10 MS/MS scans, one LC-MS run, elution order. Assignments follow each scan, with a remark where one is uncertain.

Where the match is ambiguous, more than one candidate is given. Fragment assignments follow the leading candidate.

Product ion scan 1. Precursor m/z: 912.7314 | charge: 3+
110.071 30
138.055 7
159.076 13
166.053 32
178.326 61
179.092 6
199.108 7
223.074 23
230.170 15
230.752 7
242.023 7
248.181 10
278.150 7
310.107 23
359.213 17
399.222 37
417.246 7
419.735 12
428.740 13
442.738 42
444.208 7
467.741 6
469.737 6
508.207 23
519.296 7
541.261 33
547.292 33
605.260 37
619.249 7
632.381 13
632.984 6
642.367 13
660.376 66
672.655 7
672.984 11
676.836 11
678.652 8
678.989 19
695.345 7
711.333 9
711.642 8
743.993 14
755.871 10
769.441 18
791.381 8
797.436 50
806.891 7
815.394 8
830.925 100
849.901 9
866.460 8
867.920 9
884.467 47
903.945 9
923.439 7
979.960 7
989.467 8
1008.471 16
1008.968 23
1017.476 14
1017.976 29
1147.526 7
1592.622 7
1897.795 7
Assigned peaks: 166.05 (y(1) +M(ox)) | 223.07 (y(2) +G) | 310.11 (y(3) +S) | 508.21 (y(5) +PT) | 605.26 (y(6) +P) | 359.21 (b(1) +(tmt)-E) | 547.29 (b(3) +TS) | 660.38 (b(4) +L) | 797.44 (b(5) +H) | 399.22 (b(5)++) | 884.47 (b(6) +S) | 442.74 (b(6)++) | 159.08 (y(2)-CH4SO) | 444.21 (y(5)-CH4SO) | 541.26 (y(6)-CH4SO) | 642.37 (b(4)-H2O) | 866.46 (b(6)-H2O) | 676.84 (b(11)-H3PO4++) | 755.87 (b(13)-H3PO4++) | 867.92 (b(15)-H3PO4++) | 1017.48 (b(19)-H3PO4++) | 519.30 (a(3)) | 632.38 (a(4)) | 769.44 (a(5)) | 199.11 (PT internal) | 110.07 (immonium H) | 230.17 (whole tag) | 1017.98 (b(19)-H3PO4++ isotope)
Likeliest peptide: (tmt)-ETSLHSPS(ph)NTSASHSQGGGPPTSGM(ox) (45%); or (tmt)-ETSLHSPSNTS(ph)ASHSQGGGPPTSGM(ox) (30%); or (tmt)-ETSLHSPSNT(ph)SASHSQGGGPPTSGM(ox) (20%)
Positional isomers that this scan does not fully resolve.
Protein match: Synaptophysin-like protein 1 (Sypl1, O09117)

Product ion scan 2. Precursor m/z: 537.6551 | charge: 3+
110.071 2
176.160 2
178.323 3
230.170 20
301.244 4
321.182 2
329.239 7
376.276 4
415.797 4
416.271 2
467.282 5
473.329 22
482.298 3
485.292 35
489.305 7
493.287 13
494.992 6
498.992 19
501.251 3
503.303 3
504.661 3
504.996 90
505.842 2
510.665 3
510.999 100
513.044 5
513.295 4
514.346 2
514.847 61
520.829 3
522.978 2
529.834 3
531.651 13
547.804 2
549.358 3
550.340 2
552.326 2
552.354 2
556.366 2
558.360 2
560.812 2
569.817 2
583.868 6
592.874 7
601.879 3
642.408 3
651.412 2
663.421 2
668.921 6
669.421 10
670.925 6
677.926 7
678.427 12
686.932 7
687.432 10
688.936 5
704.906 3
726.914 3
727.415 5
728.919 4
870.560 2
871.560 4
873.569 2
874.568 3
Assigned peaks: 376.28 (y(1) +K(tmt)) | 473.33 (y(2) +P) | 415.80 (y(3)++ +K(tmt)) | 514.85 (y(5)++ +PT) | 329.24 (b(1) +(tmt)-V) | 416.27 (b(2) +S) | 569.82 (b(6)++) | 505.84 (y(5)-H2O++) | 549.36 (y(6)-H3PO4++) | 592.87 (y(7)-H3PO4++) | 485.29 (b(3)-H3PO4) | 520.83 (b(6)-H3PO4++) | 560.81 (b(6)-H2O++) | 301.24 (a(1)) | 505.00 (prec-H3PO4+++) | 531.65 (prec-H2O+++) | 556.37 (PTK(tmt) internal) | 230.17 (whole tag)
Likeliest peptide: (tmt)-VSS(ph)PTK(tmt)PK(tmt) (85%); or (tmt)-VSSPT(ph)K(tmt)PK(tmt) (10%)
Positional isomers that this scan does not fully resolve.
Bonds covered: 6 of 7

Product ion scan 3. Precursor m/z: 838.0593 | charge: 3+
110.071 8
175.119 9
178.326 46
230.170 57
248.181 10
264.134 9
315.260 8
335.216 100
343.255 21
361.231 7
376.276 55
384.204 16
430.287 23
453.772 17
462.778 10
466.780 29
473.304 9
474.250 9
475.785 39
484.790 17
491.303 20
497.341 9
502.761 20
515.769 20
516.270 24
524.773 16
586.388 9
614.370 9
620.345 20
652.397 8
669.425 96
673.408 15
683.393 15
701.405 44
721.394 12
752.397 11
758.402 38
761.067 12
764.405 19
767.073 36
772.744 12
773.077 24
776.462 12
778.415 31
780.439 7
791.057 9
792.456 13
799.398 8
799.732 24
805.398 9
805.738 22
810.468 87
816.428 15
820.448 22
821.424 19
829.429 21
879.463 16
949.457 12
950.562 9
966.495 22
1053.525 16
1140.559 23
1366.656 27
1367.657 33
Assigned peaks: 376.28 (y(1) +K(tmt)) | 491.30 (y(2) +D) | 620.35 (y(3) +E) | 721.39 (y(4) +T) | 778.42 (y(5) +G) | 879.46 (y(6) +T) | 966.50 (y(7) +S) | 1053.53 (y(8) +S) | 1140.56 (y(9) +S) | 1366.66 (y(11) +PE) | 473.30 (b(2) +(tmt)-SR) | 586.39 (b(3) +L) | 384.20 (b(4)++ +T(ph)) | 669.43 (b(4)-H3PO4) | 335.22 (b(4)-H3PO4++) | 474.25 (b(6)-H3PO4++) | 524.77 (b(7)-H3PO4++) | 805.40 (prec-H3PO4+++) | 230.17 (whole tag) | 805.74 (prec-H3PO4+++ isotope) | 1367.66 (y(11) isotope)
Likeliest peptide: (tmt)-SRLT(ph)PT(ph)TPESSSTGTEDK(tmt) (70%); or (tmt)-SRLT(ph)PTT(ph)PESSSTGTEDK(tmt) (30%)
Positional isomers that this scan does not fully resolve.
Protein match: Sequestosome-1 (Sqstm1, Q64337)

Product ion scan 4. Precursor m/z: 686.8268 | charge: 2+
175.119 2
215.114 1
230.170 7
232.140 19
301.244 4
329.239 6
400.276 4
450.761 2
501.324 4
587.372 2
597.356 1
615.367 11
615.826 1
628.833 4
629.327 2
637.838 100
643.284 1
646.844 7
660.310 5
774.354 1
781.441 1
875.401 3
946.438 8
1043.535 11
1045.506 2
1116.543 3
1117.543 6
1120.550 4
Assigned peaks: 175.12 (y(1) +R) | 232.14 (y(2) +G) | 329.24 (b(1) +(tmt)-V) | 400.28 (b(2) +A) | 501.32 (b(3) +T) | 615.37 (b(4) +N) | 215.11 (y(2)-NH3) | 660.31 (y(6)-H3PO4) | 774.35 (y(7)-H3PO4) | 875.40 (y(8)-H3PO4) | 946.44 (y(9)-H3PO4) | 597.36 (b(4)-H2O) | 781.44 (b(6)-H3PO4) | 1043.54 (b(8)-H3PO4) | 301.24 (a(1)) | 587.37 (a(4)) | 637.84 (prec-H3PO4++) | 230.17 (whole tag)
Likeliest peptide: (tmt)-VATNPS(ph)FDGR (99%)
Bonds covered: 6 of 9
Protein match: Atlastin-2 (Atl2, Q6PA06)

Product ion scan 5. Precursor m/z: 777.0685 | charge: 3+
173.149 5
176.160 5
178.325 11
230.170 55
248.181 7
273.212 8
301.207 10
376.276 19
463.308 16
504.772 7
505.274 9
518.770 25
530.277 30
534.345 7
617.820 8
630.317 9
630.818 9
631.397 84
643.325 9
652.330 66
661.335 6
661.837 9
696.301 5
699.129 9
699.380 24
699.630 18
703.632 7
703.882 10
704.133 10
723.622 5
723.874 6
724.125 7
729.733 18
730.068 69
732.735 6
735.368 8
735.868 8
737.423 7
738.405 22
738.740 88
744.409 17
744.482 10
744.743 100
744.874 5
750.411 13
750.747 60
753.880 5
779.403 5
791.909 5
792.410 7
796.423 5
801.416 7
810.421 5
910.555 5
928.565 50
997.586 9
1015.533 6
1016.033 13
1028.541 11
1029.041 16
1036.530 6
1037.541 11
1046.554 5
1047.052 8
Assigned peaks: 376.28 (y(1) +K(tmt)) | 463.31 (y(2) +S) | 534.35 (y(3) +A) | 631.40 (y(4) +P) | 744.48 (y(5) +L) | 928.57 (y(7) +PS) | 301.21 (b(1) +(tmt)-A) | 530.28 (b(4) +GGD) | 1036.53 (b(6) +C(mmts)K(tmt)) | 518.77 (b(6)++) | 617.82 (b(8)++ +PT) | 910.56 (y(7)-H2O) | 997.59 (y(8)-H3PO4) | 652.33 (b(9)-H3PO4++) | 273.21 (a(1)) | 744.41 (prec-H3PO4+++) | 230.17 (whole tag)
Likeliest peptide: (tmt)-AGGDC(mmts)K(tmt)PTS(ph)PSLPASK(tmt) (98%)
Bonds covered: 10 of 15

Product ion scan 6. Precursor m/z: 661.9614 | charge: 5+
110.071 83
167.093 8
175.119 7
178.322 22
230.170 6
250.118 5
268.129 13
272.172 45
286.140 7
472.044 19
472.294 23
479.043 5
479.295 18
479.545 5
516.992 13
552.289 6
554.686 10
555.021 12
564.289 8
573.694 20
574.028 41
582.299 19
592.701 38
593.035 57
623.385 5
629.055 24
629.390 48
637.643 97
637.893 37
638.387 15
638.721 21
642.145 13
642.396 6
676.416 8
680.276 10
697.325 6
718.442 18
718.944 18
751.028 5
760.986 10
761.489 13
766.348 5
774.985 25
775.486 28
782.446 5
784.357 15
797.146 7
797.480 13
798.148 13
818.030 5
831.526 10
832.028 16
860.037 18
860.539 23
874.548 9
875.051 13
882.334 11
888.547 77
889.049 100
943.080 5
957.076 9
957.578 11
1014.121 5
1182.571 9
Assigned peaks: 175.12 (y(1) +R) | 272.17 (y(2) +P) | 680.28 (y(6)) | 882.33 (y(8) +SD) | 697.33 (y(13)++) | 718.44 (b(9)++) | 479.30 (b(9)+++) | 774.99 (b(10)++ +L) | 516.99 (b(10)+++) | 831.53 (b(11)++ +L) | 554.69 (b(11)+++) | 860.04 (b(12)++ +G) | 573.69 (b(12)+++) | 888.55 (b(13)++ +G) | 592.70 (b(13)+++) | 957.08 (b(14)++ +H) | 638.39 (b(14)+++) | 582.30 (y(6)-H3PO4) | 784.36 (y(8)-H3PO4) | 1182.57 (y(12)-H3PO4) | 268.13 (PST-H2O internal) | 286.14 (PST internal) | 110.07 (immonium H) | 230.17 (whole tag) | 555.02 (b(11)+++ isotope) | 574.03 (b(12)+++ isotope) | 593.04 (b(13)+++ isotope) | 638.72 (b(14)+++ isotope) | 718.94 (b(9)++ isotope) | 775.49 (b(10)++ isotope) | 832.03 (b(11)++ isotope) | 860.54 (b(12)++ isotope) | 889.05 (b(13)++ isotope) | 957.58 (b(14)++ isotope)
Likeliest peptide: (tmt)-NK(tmt)PRPPSLSLLGGHLPSTLSDGPSS(ph)PR (80%); or (tmt)-NK(tmt)PRPPSLSLLGGHLPSTLSDGPS(ph)SPR (10%)
Positional isomers that this scan does not fully resolve.
Protein match: Cdc42-interacting protein 4 (Trip10, Q8CJ53)

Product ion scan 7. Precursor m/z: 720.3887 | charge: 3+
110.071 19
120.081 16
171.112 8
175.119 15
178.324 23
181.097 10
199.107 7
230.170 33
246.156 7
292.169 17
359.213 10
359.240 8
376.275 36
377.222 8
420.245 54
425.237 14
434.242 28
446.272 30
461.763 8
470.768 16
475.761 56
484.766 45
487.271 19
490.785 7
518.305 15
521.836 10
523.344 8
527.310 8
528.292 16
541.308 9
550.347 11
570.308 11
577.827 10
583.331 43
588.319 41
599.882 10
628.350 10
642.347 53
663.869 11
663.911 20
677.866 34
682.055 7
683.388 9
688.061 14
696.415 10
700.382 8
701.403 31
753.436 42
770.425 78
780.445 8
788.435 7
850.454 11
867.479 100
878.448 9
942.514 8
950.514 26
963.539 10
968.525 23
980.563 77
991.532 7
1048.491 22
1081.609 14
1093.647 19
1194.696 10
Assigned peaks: 175.12 (y(1) +R) | 246.16 (y(2) +A) | 359.24 (y(3) +I) | 446.27 (y(4) +S) | 583.33 (y(5) +H) | 292.17 (y(5)++) | 696.42 (y(6) +L) | 753.44 (y(7) +G) | 377.22 (y(7)++) | 867.48 (y(8) +N) | 434.24 (y(8)++) | 980.56 (y(9) +I) | 490.79 (y(9)++) | 1093.65 (y(10) +I) | 1194.70 (y(11) +T) | 359.21 (b(1) +(tmt)-E) | 487.27 (b(2) +Q) | 588.32 (b(3) +T) | 701.40 (b(4) +L) | 850.45 (y(8)-NH3) | 425.24 (y(8)-H2O++) | 963.54 (y(9)-NH3) | 570.31 (b(3)-H2O) | 683.39 (b(4)-H2O) | 770.43 (b(5)-H3PO4) | 968.53 (b(7)-H3PO4) | 1048.49 (b(7)-H2O) | 1081.61 (b(8)-H3PO4) | 171.11 (GL internal) | 181.10 (PT-H2O internal) | 199.11 (PT internal) | 110.07 (immonium H) | 230.17 (whole tag)
Likeliest peptide: (tmt)-EQTLS(ph)PTIINGLHSIAR (85%); or (tmt)-EQTLSPT(ph)IINGLHSIAR (15%)
Positional isomers that this scan does not fully resolve.
Bonds covered: 15 of 16
Protein match: Protein transport protein Sec31A (Sec31a, Q3UPL0)

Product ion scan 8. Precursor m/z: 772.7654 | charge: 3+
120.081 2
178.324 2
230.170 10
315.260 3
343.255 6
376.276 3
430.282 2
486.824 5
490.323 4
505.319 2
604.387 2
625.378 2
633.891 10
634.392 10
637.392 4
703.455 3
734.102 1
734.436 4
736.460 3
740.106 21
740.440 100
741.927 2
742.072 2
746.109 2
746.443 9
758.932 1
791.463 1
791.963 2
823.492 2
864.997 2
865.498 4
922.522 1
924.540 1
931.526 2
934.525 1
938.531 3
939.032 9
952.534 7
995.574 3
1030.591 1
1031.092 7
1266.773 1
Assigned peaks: 376.28 (y(1) +K(tmt)) | 505.32 (y(2) +E) | 604.39 (y(3) +V) | 703.46 (y(4) +V) | 430.28 (y(5)++ +R) | 486.82 (y(6)++ +I) | 343.26 (b(1) +(tmt)-L) | 490.32 (b(2) +F) | 637.39 (b(3) +F) | 736.46 (b(4) +V) | 823.49 (b(5) +S) | 952.53 (b(6) +E) | 1266.77 (y(9)-H3PO4) | 633.89 (y(9)-H3PO4++) | 741.93 (y(11)-H3PO4++) | 791.46 (y(12)-H3PO4++) | 865.00 (y(13)-H3PO4++) | 938.53 (y(14)-H3PO4++) | 934.53 (b(6)-H2O) | 315.26 (a(1)) | 924.54 (a(6)) | 740.11 (prec-H3PO4+++) | 120.08 (immonium F) | 230.17 (whole tag) | 634.39 (y(9)-H3PO4++ isotope) | 791.96 (y(12)-H3PO4++ isotope) | 865.50 (y(13)-H3PO4++ isotope)
Likeliest peptide: (tmt)-LFFVSEPQS(ph)IRVVEK(tmt) (99%)
Bonds covered: 12 of 14
Protein match: Titin (Ttn, A2ASS6)

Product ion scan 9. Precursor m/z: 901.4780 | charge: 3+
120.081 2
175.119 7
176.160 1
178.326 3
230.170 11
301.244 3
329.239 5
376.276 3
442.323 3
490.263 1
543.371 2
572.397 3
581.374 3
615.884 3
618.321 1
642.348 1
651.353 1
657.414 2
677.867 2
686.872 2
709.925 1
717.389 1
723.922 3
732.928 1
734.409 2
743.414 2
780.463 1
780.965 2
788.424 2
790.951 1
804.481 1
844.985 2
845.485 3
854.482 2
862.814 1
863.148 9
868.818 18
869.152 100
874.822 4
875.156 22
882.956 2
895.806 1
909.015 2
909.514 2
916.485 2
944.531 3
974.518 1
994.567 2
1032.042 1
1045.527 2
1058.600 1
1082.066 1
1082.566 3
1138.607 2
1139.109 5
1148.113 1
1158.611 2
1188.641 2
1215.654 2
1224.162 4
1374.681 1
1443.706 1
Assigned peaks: 175.12 (y(1) +R) | 490.26 (y(4) +SLD) | 618.32 (y(5) +Q) | 717.39 (y(6) +V) | 788.42 (y(7) +A) | 916.49 (y(8) +Q) | 1045.53 (y(9) +E) | 1158.61 (y(10) +I) | 1374.68 (y(12) +SE) | 329.24 (b(1) +(tmt)-V) | 442.32 (b(2) +L) | 543.37 (b(3) +T) | 657.41 (b(4) +N) | 804.48 (b(5) +F) | 581.37 (b(6)++ +K(tmt)) | 1443.71 (y(13)-H3PO4) | 974.52 (y(15)-H3PO4++) | 1082.07 (y(17)-H3PO4++) | 1138.61 (y(18)-H3PO4++) | 615.88 (b(7)-H3PO4++) | 723.92 (b(9)-H3PO4++) | 780.46 (b(10)-H3PO4++) | 844.99 (b(11)-H3PO4++) | 909.02 (b(12)-H3PO4++) | 944.53 (b(13)-H3PO4++) | 301.24 (a(1)) | 868.82 (prec-H3PO4+++) | 895.81 (prec-NH3+++) | 120.08 (immonium F) | 230.17 (whole tag) | 780.97 (b(10)-H3PO4++ isotope) | 845.49 (b(11)-H3PO4++ isotope) | 909.51 (b(12)-H3PO4++ isotope) | 1082.57 (y(17)-H3PO4++ isotope) | 1139.11 (y(18)-H3PO4++ isotope)
Likeliest peptide: (tmt)-VLTNFK(tmt)S(ph)SEIEQAVQSLDR (98%)
Bonds covered: 15 of 18
Protein match: Actin-related protein 2/3 complex subunit 5-like protein (Arpc5l, Q9D898)

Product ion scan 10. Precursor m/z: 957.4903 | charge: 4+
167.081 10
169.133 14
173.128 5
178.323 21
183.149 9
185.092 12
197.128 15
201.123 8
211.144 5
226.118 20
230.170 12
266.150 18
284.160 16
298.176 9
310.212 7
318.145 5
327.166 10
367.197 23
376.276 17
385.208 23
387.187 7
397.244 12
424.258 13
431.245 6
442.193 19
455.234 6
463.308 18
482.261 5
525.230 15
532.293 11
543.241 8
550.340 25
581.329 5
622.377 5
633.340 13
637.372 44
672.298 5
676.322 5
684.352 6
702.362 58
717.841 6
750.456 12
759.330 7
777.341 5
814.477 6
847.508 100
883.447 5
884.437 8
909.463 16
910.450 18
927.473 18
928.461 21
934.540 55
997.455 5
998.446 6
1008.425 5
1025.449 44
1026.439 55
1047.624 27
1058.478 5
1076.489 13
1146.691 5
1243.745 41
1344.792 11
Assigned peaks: 376.28 (y(1) +K(tmt)) | 463.31 (y(2) +S) | 550.34 (y(3) +S) | 637.37 (y(4) +S) | 750.46 (y(5) +L) | 847.51 (y(6) +P) | 424.26 (y(6)++) | 934.54 (y(7) +S) | 1047.62 (y(8) +L) | 1146.69 (y(9) +V) | 1243.75 (y(10) +P) | 622.38 (y(10)++) | 1344.79 (y(11) +T) | 814.48 (y(14)++ +PSV) | 431.25 (b(2) +(tmt)-SN) | 532.29 (b(3) +T) | 633.34 (b(4) +T) | 1025.45 (b(7) +S(ph)PQ) | 702.36 (b(5)-H3PO4) | 927.47 (b(7)-H3PO4) | 1008.43 (b(7)-NH3) | 997.46 (a(7)) | 167.08 (PS-H2O internal) | 169.13 (VP-CO internal) | 173.13 (SL-CO internal) | 183.15 (PL-CO internal) | 185.09 (PS internal) | 197.13 (VP internal) | 201.12 (SL internal) | 211.14 (PL internal) | 226.12 (PQ internal) | 266.15 (VPS-H2O internal) | 284.16 (VPS internal) | 298.18 (VTP internal) | 310.21 (PVL internal) | 327.17 (PQT internal) | 385.21 (PSVT internal) | 387.19 (SLAD internal) | 397.24 (VTPV internal) | 442.19 (PQTD internal) | 482.26 (PSVTP internal) | 543.24 (PQTDT internal) | 581.33 (PSVTPV internal) | 230.17 (whole tag)
Likeliest peptide: (tmt)-SNTTS(ph)PQPQTDTFSLADVPSVTPVLSPLSSSK(tmt) (98%)
Bonds covered: 16 of 31
Protein match: Muscular LMNA-interacting protein (Mlip, Q5FW52)

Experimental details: The sample is from Mus musculus. Conditions of this sample: strain: C57BL/6J; material: quadriceps muscle; extract: TiO2 phosphopeptide enrichment (acetyl-lysine flow-through); sex: male; mixed groups: young, aged, aged + Corylin, pooled reference. Digestion enzyme: trypsin. Spectrometer: Orbitrap Fusion Lumos.